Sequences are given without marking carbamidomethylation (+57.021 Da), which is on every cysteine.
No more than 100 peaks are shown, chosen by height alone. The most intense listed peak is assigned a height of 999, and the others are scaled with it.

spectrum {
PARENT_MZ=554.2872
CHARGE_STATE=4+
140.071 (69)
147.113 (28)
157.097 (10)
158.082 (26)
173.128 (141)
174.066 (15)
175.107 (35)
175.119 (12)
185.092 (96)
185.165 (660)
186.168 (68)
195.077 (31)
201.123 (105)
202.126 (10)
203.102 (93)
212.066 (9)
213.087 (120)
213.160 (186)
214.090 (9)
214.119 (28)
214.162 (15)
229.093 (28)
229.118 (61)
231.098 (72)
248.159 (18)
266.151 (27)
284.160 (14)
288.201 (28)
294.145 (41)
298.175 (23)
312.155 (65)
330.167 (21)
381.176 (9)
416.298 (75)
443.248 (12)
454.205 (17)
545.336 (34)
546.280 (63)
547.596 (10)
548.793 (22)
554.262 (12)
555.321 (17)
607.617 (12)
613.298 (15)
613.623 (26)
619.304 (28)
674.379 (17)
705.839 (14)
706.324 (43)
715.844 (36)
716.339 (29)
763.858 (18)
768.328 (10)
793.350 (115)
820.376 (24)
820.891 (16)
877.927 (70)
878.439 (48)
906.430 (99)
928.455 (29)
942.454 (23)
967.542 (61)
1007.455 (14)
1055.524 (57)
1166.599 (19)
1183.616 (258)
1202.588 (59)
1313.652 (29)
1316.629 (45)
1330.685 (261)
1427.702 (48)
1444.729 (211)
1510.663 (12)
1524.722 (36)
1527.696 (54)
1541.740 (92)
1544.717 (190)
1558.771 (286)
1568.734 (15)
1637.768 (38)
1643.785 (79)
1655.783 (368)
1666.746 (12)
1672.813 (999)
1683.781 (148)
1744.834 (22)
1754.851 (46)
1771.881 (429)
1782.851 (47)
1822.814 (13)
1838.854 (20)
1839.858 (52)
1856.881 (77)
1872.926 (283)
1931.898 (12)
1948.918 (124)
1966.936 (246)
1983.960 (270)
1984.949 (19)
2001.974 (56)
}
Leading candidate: LVETVNNNFSERHEEIRK
Confidence in the match: 0.99
PTMs: none
Calculated mass: 2213.1189 Da
Backbone bonds with an ion: 14 of 17
Protein's organism: Caenorhabditis elegans
Neutral mass: 2213.120 Da
Residues the ladder does not order: L1-V2, R12-H13, I16-R17
Fragment matches:
  147.113 y1
  173.128 int(TV-28)
  185.165 a2
  186.168 a2 13C
  201.123 int(TV)
  202.126 int(TV) 13C
  203.102 int(ET-28)
  213.087 int(ET-18)
  213.160 b2
  214.090 int(ET-18) 13C
  214.119 int(VN)
  214.162 b2 13C
  229.093 int(NN)
  229.118 int(VE)
  231.098 int(ET)
  312.155 int(VET-18)
  330.167 int(VET)
  416.298 y3
  443.248 b4
  545.336 y4
  548.793 y8^2+
  674.379 y5
  877.927 y14-17^2+
  928.455 y15-17^2+
  967.542 y7
  1166.599 y9-17
  1183.616 y9
  1313.652 y10-17
  1330.685 y10
  1427.702 y11-17
  1444.729 y11
  1541.740 y12-17
  1558.771 y12
  1655.783 y13-17
  1672.813 y13
  1754.851 y14-17
  1771.881 y14
  1872.926 y15
  1983.960 y16-18
  1984.949 y16-18 13C
  2001.974 y16

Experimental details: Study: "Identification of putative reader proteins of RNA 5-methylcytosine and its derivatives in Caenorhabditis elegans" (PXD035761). In terms of species, the sample is from Caenorhabditis elegans. Experimental condition: material: whole worm lysate, RNA bait pulldown; time: gravid adult; medium: NGM plates with E. coli HB101. The digestion used trypsin. Measured on Q Exactive. Where isotope peaks gave a fragment's charge, it was converted to its singly charged m/z.